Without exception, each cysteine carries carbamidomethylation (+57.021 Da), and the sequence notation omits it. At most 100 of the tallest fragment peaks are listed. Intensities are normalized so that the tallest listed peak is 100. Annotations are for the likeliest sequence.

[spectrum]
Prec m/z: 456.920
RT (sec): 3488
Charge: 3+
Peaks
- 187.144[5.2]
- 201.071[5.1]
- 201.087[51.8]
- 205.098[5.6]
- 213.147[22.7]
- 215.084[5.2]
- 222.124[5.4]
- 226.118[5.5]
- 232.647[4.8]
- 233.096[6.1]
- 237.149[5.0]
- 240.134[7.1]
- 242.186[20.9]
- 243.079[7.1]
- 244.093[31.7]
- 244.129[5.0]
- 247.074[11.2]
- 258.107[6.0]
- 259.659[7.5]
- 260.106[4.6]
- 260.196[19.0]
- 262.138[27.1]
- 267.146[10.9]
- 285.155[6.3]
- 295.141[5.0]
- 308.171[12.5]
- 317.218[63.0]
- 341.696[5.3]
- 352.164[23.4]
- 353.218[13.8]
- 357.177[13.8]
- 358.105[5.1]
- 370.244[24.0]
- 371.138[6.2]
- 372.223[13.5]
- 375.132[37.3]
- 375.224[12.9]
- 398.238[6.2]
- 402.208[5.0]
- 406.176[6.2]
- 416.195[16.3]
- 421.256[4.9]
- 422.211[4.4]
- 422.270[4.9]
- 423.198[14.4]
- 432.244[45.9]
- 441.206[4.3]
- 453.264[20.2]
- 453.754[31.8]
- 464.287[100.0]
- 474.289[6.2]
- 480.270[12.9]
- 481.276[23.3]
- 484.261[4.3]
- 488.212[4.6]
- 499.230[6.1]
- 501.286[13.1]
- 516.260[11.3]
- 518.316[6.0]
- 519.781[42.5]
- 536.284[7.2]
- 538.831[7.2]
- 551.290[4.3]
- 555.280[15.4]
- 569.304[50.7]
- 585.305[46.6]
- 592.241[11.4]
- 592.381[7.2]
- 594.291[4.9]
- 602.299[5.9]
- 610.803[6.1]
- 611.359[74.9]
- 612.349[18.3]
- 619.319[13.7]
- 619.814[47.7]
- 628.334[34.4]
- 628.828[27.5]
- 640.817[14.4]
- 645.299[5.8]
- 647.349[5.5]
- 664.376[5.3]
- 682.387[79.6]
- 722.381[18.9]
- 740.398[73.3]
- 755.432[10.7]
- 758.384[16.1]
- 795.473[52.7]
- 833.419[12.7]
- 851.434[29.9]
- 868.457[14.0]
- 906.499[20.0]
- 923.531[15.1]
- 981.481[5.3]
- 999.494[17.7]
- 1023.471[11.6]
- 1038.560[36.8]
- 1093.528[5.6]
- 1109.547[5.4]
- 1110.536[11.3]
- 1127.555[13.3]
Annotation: {"260.196": "y2", "317.218": "y3", "464.287": "y4", "232.647": "y4^2+", "611.359": "y5", "740.398": "y6", "868.457": "y7", "999.494": "y8", "1127.555": "y9", "628.334": "y10^2+", "242.186": "b2", "370.244": "b3", "501.286": "b4", "758.384": "b6", "1109.547": "b9", "555.280": "b9^2+", "722.381": "y6-H2O", "851.434": "y7-NH3", "981.481": "y8-H2O", "1110.536": "y9-NH3", "619.319": "y10-H2O^2+", "619.814": "y10-NH3^2+", "353.218": "b3-NH3", "484.261": "b4-NH3", "352.164": "internal FFG", "516.260": "internal KQMQ"}
Match: LKQMQEFFGLK - 99%
Molecular formula: C64H101N15O16S
Calculated mass: 1367.7271 Da
Explained intensity: 39%
Cleavages seen: 9 of 10
Taxon: Homo sapiens
Neutral mass: 1367.738 Da

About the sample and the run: organism=Homo sapiens. Conditions of this sample: material: exosomes (extracellular vesicles) from AML blasts; clinical group: acute myeloid leukemia; method: LC-MS/MS, Q Exactive. Digest: trypsin. The data were collected using HCD fragmentation.